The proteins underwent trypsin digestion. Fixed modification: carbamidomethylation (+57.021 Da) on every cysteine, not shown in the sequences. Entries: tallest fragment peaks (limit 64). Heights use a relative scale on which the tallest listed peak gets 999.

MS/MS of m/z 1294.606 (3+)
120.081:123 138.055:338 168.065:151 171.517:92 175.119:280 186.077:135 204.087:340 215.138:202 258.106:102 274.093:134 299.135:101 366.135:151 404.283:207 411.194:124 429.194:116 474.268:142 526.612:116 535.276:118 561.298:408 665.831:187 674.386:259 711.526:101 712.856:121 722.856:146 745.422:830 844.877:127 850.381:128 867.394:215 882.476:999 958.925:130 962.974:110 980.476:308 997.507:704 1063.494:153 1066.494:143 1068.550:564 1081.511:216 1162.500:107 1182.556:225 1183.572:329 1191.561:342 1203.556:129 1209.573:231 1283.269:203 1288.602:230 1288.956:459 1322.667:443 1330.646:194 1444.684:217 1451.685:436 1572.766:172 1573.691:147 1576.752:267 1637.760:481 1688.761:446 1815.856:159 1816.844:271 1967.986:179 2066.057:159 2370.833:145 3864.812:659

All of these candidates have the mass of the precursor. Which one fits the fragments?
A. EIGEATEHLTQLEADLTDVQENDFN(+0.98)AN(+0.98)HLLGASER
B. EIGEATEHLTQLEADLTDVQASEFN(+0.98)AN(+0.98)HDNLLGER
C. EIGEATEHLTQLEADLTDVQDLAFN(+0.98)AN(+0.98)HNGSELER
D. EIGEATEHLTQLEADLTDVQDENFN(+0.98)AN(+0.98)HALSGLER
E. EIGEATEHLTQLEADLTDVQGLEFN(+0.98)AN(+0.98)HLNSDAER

D
For the b and y ions, the match counts are 21 for A, 15 for B, 14 for C, 26 for D and 14 for E.

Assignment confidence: 99%
Fragment annotation: 120.08 [F immonium], 175.12 [y1+], 215.14 [a2+], 411.19 [b4-H2O+], 429.19 [b4+], 474.27 [y4+], 561.30 [y5+], 665.83 [y12++], 674.39 [y6+], 722.86 [y13++], 745.42 [y7+], 844.88 [y15++], 867.39 [b8+], 882.48 [y8+], 980.48 [b9+], 997.51 [y9+], 1063.49 [b10-H2O+], 1066.49 [y19++], 1068.55 [y10+], 1081.51 [b10+], 1183.57 [y11+], 1191.56 [b11-H2O+], 1209.57 [b11+], 1288.60 [precursor-H2O+++], 1322.67 [b12+], 1330.65 [y12+], 1444.68 [y13+], 1451.69 [b13+], 1576.75 [y28++], 1637.76 [b15+], 1688.76 [y15+], 1816.84 [y16+]